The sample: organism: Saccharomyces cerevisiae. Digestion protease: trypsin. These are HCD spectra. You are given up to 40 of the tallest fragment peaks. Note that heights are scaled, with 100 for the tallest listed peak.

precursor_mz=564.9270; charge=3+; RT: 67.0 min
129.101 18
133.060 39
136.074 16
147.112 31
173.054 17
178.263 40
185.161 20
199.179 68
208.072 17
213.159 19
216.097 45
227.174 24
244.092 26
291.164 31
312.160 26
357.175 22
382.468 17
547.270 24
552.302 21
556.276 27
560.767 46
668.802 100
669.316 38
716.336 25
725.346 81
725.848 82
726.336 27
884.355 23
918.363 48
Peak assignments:
147.112,y1 +K
291.164,y3 +SG
560.767,y10++
668.802,y12++ +SE
725.346,y13++ +L
244.092,b2 +NE
357.175,b3 +L
129.101,y1-H2O
716.336,y13-H2O++
669.316,b6-NH3
216.097,a2
725.848,y13++ M+1
Peptide: NELSELESNRDDSGK
Probability: 0.90
Mods: none; Formula: C66H109N21O31; Monoisotopic mass: 1691.7598 Da; Cleavages seen: 5 of 14; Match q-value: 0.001; Neutral mass: 1691.759 Da